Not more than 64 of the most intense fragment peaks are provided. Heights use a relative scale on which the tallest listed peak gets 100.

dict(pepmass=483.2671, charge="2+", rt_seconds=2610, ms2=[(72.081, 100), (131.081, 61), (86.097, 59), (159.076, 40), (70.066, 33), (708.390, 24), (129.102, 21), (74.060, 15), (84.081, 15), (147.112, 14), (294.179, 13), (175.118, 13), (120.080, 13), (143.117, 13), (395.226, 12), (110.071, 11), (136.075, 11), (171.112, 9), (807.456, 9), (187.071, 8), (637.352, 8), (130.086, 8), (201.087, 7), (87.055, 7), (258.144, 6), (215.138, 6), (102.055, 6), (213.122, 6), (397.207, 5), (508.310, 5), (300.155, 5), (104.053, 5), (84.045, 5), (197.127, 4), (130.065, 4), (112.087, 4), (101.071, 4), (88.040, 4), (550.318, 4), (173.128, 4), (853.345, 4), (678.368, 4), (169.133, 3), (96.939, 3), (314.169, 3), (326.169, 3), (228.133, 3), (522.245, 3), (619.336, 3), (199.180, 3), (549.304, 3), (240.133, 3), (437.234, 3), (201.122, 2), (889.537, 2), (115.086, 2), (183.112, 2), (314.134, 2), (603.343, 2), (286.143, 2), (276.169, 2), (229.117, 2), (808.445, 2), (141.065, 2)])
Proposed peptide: SAVAELTFK - 0.99
Mods: none | Monoisotopic mass: 964.5229 Da | Error: -3.4 ppm | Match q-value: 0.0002 | Species: Nitrospira moscoviensis | Residues the ladder does not order: S1-A2
Ion assignments: y1 at 147.112; y2 at 294.179; y3 at 395.226; y4 at 508.310; y5 at 637.352; y6 at 708.390; y7 at 807.456; b2 at 159.076; b3 at 258.144; y1-H2O at 129.102; y1-NH3 at 130.086; y2-H2O at 276.169; y5-H2O at 619.336; b2-H2O at 141.065; b3-H2O at 240.133; a2 at 131.081; int. AV-CO at 143.117; int. AV at 171.112; int. LT-H2O at 197.127; int. AE at 201.087; int. LT at 215.138; int. VAE at 300.155; int. AEL at 314.169; imm V at 72.081; imm T at 74.060; imm E-H2O at 84.045; imm K-NH3 at 84.081; imm L/I at 86.097; imm E at 102.055; imm F at 120.080

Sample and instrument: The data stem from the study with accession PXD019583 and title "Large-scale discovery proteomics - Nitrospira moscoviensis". Origin (species): Nitrospira moscoviensis. Experimental condition: run type: fraction series; strain: M-1; genome: NZ_CP011801.1; material: cells; medium: NOB mineral salts medium with nitrite; setting: membrane bioreactor, steady state; extract: soluble protein fraction, high pH reversed-phase fractionated; fraction: high pH fraction 3. Cleavage enzyme: trypsin. Note that the instrument was Q Exactive.